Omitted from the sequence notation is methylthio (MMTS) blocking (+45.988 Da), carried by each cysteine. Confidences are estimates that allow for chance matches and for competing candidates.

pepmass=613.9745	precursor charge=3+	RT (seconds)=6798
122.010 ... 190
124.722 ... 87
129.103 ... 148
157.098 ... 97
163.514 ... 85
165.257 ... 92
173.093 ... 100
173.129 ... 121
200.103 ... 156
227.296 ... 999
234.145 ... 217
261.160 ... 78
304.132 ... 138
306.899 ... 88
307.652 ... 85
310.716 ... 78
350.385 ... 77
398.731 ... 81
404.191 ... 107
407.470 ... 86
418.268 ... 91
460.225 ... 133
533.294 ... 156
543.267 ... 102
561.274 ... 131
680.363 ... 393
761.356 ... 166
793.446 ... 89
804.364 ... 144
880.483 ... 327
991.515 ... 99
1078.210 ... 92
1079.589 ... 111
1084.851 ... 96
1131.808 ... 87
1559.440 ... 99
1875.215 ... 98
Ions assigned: y2 +SK 234.15; y4 +AL 418.27; y5 +D 533.29; y6 +F 680.36; y7 +I 793.45; y8 +S 880.48; y10 +AQ 1079.59; b3 +M(ox)GV 304.13; b5 +GV 460.23; b6 +T 561.27; b8 +AE 761.36; y1-H2O 129.10; y9-NH3 991.52; b6-H2O 543.27
Ranked matches:
1. M(ox)GVGVTAEAQSIFDALSK 0.99
PTMs: oxidation on M1
Intensity explained: 42%
Measured neutral mass: 1838.902 Da

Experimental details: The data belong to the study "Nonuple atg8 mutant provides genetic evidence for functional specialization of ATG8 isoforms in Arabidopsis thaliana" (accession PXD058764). Sample species: Arabidopsis thaliana. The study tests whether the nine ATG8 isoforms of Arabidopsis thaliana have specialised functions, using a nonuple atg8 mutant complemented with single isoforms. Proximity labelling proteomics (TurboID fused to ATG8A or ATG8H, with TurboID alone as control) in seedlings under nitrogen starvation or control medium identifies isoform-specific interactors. Conditions of this sample: strain: Col-0; material: seedlings, 7-day-old; extract: streptavidin pull-down of biotinylated proteins, on-bead trypsin digest. Proteins were subjected to digestion with trypsin. Mass spectrometer Orbitrap Exploris 480, fragmentation HCD.